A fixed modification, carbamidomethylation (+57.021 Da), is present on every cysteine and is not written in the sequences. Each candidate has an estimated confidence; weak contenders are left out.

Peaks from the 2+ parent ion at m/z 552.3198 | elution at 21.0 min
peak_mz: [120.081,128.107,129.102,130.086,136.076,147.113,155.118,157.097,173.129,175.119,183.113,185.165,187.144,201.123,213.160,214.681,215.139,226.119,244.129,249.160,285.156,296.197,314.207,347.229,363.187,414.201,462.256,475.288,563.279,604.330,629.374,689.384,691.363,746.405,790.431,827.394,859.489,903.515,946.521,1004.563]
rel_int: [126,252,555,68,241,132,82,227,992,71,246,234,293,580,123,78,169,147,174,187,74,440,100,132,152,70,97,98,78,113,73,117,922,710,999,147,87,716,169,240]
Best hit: VTIVSEQSLK, probability 0.99
Formula: C48H86N12O17 | Monoisotopic mass: 1102.6234 Da | Precursor mass error: +1.5 ppm | Explained intensity: 68% | Bonds covered: 8 of 9 | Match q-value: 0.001 | From protein: UDP-N-acetylmuramate--L-alanine ligase (murC, Q5ZSA5) | Position in protein: 428-437 | Neutral mass: 1102.625 Da | Order not shown by the fragments: S8-L9
Labelled peaks:
ion	m/z
y(1)-H2O	129.102
y(1)-NH3	130.086
y(1)	147.113
a(2)	173.129
b(2)-H2O	183.113
int IV-CO	185.165
int TI-CO	187.144
b(2)	201.123
int IV	213.160
int TI	215.139
b(3)-H2O	296.197
b(3)	314.207
y(3)	347.229
y(4)	475.288
y(5)	604.330
y(6)	691.363
y(7)	790.431
y(8)	903.515
y(9)	1004.563

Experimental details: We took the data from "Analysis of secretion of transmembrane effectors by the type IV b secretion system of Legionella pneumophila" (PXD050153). The sample was taken from Legionella pneumophila. Digestion enzyme: trypsin. Instrument = Q Exactive; fragmentation = HCD.